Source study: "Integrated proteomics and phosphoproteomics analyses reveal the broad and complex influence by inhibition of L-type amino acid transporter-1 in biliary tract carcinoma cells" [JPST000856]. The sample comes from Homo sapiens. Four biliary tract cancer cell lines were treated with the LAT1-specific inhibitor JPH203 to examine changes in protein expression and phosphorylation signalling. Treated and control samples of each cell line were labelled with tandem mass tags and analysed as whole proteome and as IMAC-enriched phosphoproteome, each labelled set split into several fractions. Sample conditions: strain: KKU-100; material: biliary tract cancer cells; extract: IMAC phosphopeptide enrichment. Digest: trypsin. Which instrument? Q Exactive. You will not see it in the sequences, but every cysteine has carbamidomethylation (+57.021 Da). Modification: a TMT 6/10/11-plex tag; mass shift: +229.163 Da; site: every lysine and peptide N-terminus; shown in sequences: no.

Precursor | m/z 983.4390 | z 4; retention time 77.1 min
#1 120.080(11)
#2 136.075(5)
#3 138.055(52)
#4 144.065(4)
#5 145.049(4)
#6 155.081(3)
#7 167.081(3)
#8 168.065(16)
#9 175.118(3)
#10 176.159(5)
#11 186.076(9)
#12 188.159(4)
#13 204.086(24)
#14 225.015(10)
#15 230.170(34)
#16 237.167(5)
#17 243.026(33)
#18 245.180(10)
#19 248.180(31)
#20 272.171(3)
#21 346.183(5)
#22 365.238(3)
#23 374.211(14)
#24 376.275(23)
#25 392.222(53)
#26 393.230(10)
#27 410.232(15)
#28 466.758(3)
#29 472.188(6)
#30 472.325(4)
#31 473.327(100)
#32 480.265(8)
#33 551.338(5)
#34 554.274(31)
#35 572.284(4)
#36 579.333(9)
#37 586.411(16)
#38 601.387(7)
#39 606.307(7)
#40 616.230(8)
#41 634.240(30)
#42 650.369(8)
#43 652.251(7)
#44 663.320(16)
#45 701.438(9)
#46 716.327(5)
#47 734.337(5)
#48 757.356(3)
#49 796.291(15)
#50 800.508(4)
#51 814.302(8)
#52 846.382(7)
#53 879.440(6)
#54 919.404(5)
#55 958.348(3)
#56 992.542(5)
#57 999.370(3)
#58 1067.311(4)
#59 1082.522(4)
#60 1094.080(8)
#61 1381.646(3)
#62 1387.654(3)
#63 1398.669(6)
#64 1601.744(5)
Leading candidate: YSVANDTGFVDIPK plus an N-glycan near 1947 Da; its composition is open (prob. 90%)
Neutral mass: 3929.727 Da
Explained peaks:
mz,ion
473.327,y2
138.055,HexNAc fragment oxonium
230.170,intact tag
204.086,HexNAc oxonium
376.275,y1
586.411,y3
168.065,HexNAc-2H2O oxonium
120.080,Imm-F
393.230,b1
701.438,y4
186.076,HexNAc-H2O oxonium
579.333,b3
480.265,b2
650.369,b4
1094.080,Y1(2+)
879.440,b6
1398.669,b11
136.075,Imm-Y
992.542,Y0(2+)
237.167,y2(2+)
551.338,a3
800.508,y5
144.065,HexNAc fragment oxonium
365.238,a1
1381.646,b11-NH3